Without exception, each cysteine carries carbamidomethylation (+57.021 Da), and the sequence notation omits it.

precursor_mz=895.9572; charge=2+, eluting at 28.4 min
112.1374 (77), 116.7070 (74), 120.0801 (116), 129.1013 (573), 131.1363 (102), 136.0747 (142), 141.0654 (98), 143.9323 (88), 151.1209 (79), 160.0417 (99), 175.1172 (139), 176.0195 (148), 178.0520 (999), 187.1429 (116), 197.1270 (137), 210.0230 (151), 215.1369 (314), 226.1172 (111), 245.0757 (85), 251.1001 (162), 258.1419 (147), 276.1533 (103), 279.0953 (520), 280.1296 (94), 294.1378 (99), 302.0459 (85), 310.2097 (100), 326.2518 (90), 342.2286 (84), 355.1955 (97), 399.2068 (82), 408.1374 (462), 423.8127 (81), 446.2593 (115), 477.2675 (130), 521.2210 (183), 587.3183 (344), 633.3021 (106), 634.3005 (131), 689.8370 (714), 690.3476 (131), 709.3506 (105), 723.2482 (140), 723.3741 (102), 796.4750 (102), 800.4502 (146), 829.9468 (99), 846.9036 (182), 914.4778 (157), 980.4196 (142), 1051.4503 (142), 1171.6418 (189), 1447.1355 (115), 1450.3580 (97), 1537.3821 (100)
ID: YDELLDKNPEKAVEK
Reliability: 99%
Lower-ranked matches: -
Mods: none | Molecular formula: C79H127N19O28 | Mass error: -5.6 ppm | Matched intensity: 31% | Backbone bonds with an ion: 8 of 14 | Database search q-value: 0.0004 | From protein: Large ribosomal subunit protein uL13 (rplM, Q53874) | Protein positions: 89-103 | Observed mass: 1789.900 Da
Fragment ions:
y1-H2O: 129.10
b2: 279.10
b3: 408.14
b4: 521.22
a2: 251.10
y8: 914.48
y2-H2O: 258.14
y7: 800.45
Y immonium: 136.07
b5: 634.30
y4: 446.26
y2: 276.15
int PEK: 355.20

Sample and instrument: Organism: Streptomyces coelicolor A3(2). Experimental condition: strain: A3(2); material: 70S ribosome fraction; genotype: wblC deletion mutant; treatment: tetracycline; dose: 0.25 µg/ml; time: 2 h. Digestion enzyme: trypsin. MS/MS on Q Exactive, fragmentation by HCD.